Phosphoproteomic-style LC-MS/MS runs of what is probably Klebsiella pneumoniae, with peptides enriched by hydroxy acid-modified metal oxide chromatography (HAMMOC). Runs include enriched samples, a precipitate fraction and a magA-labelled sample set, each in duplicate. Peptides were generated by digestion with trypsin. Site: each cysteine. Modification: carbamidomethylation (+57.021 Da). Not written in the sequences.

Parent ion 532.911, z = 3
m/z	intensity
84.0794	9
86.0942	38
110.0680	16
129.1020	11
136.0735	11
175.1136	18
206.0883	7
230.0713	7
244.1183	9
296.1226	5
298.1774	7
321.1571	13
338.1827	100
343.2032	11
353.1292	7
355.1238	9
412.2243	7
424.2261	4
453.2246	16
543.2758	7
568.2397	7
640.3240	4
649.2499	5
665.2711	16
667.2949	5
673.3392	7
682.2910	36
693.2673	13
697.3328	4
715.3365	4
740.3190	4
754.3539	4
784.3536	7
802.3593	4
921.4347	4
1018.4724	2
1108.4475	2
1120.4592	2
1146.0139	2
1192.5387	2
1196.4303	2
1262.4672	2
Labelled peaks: 175.1136: y_1 | 338.1827: y_2 | 453.2246: y_3 | 568.2397: y_4 | 682.2910: y_5 | 343.2032: b_3 | 543.2758: b_5 | 715.3365: b_7 | 802.3593: b_8 | 321.1571: y_2-NH3 | 665.2711: y_5-NH3 | 921.4347: y_8-H2O | 1108.4475: y_10-NH3 | 697.3328: b_7-H2O | 784.3536: b_8-H2O | 84.0794: Imm-K-NH3 | 86.0942: Imm-L/I | 136.0735: Imm-Y
Shortlist:
  DKVEADGSINDDYR, probability 99%
PTMs: none; Formula: C65H101N19O28; Monoisotopic mass: 1595.7063 Da; Explained intensity: 68%; Order not fixed by the main ion series: D1-V3, E4-A5, D6-G7